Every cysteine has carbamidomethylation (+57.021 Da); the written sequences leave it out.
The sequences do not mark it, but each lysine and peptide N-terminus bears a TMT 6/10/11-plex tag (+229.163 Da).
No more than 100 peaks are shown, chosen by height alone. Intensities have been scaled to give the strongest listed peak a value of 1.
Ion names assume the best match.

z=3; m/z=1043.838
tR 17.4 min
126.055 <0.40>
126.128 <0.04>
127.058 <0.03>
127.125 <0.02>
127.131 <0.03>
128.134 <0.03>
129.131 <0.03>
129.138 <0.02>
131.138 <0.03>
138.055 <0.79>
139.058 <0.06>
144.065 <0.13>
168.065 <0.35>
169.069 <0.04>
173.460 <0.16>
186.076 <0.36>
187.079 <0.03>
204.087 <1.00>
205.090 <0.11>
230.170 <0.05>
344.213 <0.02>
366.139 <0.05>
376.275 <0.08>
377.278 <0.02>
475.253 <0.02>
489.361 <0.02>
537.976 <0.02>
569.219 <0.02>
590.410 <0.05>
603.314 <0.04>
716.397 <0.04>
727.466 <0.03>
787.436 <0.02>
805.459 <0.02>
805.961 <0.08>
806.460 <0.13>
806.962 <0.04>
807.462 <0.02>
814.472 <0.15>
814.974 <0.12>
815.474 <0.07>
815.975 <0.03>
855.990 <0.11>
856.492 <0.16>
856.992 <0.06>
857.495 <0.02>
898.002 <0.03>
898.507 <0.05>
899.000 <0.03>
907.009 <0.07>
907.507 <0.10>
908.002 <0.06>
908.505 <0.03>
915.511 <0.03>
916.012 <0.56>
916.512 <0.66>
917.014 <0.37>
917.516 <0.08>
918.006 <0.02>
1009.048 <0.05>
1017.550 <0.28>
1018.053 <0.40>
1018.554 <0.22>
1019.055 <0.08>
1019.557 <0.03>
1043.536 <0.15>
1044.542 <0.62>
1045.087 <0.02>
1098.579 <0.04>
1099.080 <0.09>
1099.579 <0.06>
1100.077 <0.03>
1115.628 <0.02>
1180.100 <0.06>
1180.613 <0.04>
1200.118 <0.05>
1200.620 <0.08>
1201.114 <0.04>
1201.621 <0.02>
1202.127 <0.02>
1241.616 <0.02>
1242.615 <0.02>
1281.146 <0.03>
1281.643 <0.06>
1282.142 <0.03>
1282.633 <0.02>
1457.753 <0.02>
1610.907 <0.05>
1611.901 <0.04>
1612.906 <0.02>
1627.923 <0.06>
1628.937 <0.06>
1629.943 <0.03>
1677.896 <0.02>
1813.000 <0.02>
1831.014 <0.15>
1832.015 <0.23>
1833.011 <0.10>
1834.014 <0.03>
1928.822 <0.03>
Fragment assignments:
376.275: y(1)
489.361: y(2)
590.410: y(3)
727.466: y(4)
344.213: b(1)
475.253: b(2)
603.314: b(3)
716.397: b(4)
787.436: b(5)
138.055: HexNAc fragment
144.065: HexNAc fragment
168.065: HexNAc-2H2O
186.076: HexNAc-H2O
204.087: HexNAc
366.139: HexHexNAc
814.472: Y0(2+)
916.012: Y1(2+)
1017.550: Y2(2+)
1098.579: Y3(2+)
1627.923: Y0
1831.014: Y1
230.170: intact tag
126.128: reporter ion
127.125: reporter ion
127.131: reporter ion
128.134: reporter ion
129.131: reporter ion
129.138: reporter ion
131.138: reporter ion
139.058: HexNAc fragment iso1
169.069: HexNAc-2H2O iso1
187.079: HexNAc-H2O iso1
205.090: HexNAc iso1
377.278: y(1) iso1
814.974: Y0(2+) iso1
815.474: Y0(2+) iso2
815.975: Y0(2+) iso3
916.512: Y1(2+) iso1
917.014: Y1(2+) iso2
917.516: Y1(2+) iso3
1018.053: Y2(2+) iso1
1018.554: Y2(2+) iso2
1019.055: Y2(2+) iso3
1099.080: Y3(2+) iso1
1099.579: Y3(2+) iso2
1100.077: Y3(2+) iso3
1628.937: Y0 iso1
1629.943: Y0 iso2
1832.015: Y1 iso1
1833.011: Y1 iso2
1834.014: Y1 iso3
Match: NMQIAN(+1501.56)HTLK
Probability: 0.90
Explained intensity: 69%
Bonds covered: 9 of 9
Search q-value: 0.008
Protein match: Angiotensin-converting enzyme (ACE, P12821)
Species: Homo sapiens
Observed mass: 3128.492 Da

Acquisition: The sample is from Homo sapiens. The sample: material: sperm from semen; clinical group: normal. Proteins were subjected to digestion with trypsin. The fragmentation method was HCD, and the measurements were made on Orbitrap Fusion.